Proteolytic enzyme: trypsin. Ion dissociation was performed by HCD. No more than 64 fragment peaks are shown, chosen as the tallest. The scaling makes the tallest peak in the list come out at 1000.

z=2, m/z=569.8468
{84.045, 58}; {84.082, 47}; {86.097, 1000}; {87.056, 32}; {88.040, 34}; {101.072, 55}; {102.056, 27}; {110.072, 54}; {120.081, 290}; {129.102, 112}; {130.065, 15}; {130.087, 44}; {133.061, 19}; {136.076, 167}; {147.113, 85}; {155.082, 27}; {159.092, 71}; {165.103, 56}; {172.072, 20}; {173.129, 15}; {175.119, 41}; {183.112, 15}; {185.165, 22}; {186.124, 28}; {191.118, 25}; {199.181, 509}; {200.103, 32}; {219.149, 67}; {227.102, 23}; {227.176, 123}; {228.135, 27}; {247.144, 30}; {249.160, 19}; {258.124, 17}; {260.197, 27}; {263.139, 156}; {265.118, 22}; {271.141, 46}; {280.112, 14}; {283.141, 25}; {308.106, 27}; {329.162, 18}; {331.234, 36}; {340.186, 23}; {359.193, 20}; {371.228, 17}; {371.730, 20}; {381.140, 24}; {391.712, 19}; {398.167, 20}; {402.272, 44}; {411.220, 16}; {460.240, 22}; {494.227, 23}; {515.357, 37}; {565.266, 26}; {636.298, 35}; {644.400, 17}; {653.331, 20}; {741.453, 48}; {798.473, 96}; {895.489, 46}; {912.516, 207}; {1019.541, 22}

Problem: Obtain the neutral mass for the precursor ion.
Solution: 1137.679 Da; that is (m/z − 1.00728) times 2.

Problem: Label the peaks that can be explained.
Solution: y1 (147.113), y2 (260.197), y3 (331.234), y4 (402.272), y5 (515.357), y6 (644.400), y7 (741.453), y7^2+ (371.228), y8 (798.473), y9 (912.516), b2 (227.176), y1-H2O (129.102), y1-NH3 (130.087), y9-NH3 (895.489), a2 (199.181), internal-GP (155.082), internal-NG (172.072), internal-PE (227.102), internal-IN (228.135), internal-PEL (340.186), internal-NGPE (398.167), E-H2O immonium (84.045), K-NH3 immonium (84.082), L/I immonium (86.097), N immonium (87.056), E immonium (102.056)

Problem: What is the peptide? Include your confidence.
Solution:
1) LINGPELAALK (99%)

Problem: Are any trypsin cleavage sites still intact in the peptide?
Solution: None.

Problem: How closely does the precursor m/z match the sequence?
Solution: The calculated m/z comes out at 569.8452, for an error of +2.9 ppm.

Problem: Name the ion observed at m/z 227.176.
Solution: The signal at m/z 227.176 corresponds to b2, namely the first 2 residues (LI), charge 1+.

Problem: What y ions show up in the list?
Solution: y1, y2, y3, y4, y5, y6, y7, y8 and y9.